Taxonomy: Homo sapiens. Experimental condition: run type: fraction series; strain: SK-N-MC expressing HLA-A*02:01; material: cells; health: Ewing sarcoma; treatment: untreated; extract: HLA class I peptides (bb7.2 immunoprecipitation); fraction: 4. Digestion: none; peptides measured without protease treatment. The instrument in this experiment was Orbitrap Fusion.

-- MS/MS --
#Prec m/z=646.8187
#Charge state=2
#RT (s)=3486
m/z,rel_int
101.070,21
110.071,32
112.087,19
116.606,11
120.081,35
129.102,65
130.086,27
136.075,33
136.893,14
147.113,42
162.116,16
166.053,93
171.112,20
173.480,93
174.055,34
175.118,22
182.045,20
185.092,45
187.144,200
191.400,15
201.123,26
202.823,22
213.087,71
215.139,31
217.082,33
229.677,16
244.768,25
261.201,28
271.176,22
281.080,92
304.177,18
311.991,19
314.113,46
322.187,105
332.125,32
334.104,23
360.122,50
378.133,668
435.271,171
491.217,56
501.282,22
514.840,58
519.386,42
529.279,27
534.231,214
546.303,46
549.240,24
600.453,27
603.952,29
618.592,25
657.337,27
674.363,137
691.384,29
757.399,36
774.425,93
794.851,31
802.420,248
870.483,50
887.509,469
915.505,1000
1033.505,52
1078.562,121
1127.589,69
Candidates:
1) RLFEQQLPDM(+15.99) (confidence 99%)
Mods: oxidation on M10
Theoretical neutral mass: 1291.6231 Da
Mass error: -0.2 ppm
Matched intensity: 62%
Protein: CASP8-associated protein 2 (CASP8AP2, Q9UKL3)
Taxon: Homo sapiens
Measured neutral mass: 1291.623 Da
Order taken from the database: R1-E4
Assignments:
| m/z | ion |
|---|---|
| 915.505 | b(7) |
| 378.133 | y(3) |
| 887.509 | a(7) |
| 802.420 | b(6) |
| 674.363 | b(5) |
| 166.053 | y(1) |
| 774.425 | a(6) |
| 281.080 | y(2) |
| 213.087 | int PD |
| 1127.589 | b(9) |
| 491.217 | y(4) |
| 360.122 | y(3)-H2O |
| 546.303 | b(4) |
| 185.092 | int PD-CO |
| 120.081 | imm. F |
| 217.082 | y(2)-CH4SO |
| 529.279 | b(4)-NH3 |
| 657.337 | b(5)-NH3 |
| 101.070 | imm. Q |
| 112.087 | imm. R-NH3 |